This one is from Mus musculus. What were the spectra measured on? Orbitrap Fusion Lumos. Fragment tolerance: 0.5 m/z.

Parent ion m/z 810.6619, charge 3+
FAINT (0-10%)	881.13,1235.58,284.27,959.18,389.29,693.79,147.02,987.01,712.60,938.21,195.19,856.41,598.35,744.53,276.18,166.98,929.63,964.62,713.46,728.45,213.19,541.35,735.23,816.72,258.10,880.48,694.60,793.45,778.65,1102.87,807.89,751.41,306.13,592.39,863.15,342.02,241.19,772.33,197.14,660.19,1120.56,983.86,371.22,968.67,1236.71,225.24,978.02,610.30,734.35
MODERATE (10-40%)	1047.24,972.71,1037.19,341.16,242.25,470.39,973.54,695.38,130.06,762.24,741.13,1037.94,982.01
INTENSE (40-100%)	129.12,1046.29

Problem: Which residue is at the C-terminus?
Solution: It is lysine (K).

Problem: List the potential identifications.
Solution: LKFS(+79.97)DEEDGRDSDEEGAEGHK (98%)

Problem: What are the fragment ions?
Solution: y1 +K at 147.02 | y2 +H at 284.27 | y3 +G at 341.16 | y4 +E at 470.39 | y5 +A at 541.35 | y6 +G at 598.35 | y8 +EE at 856.41 | y13^2+ at 693.79 | y14^2+ +D at 751.41 | y16^2+ +EE at 880.48 | y17^2+ +D at 938.21 | b2 +LK at 242.25 | b3 +F at 389.29 | b3^2+ at 195.19 | b20^3+ at 762.24 | y1-18 at 129.12 | y19-98^2+ at 1046.29 | b2-17 at 225.24 | b3-18 at 371.22 | y18-98^2+ or b17-17^2+ at 972.71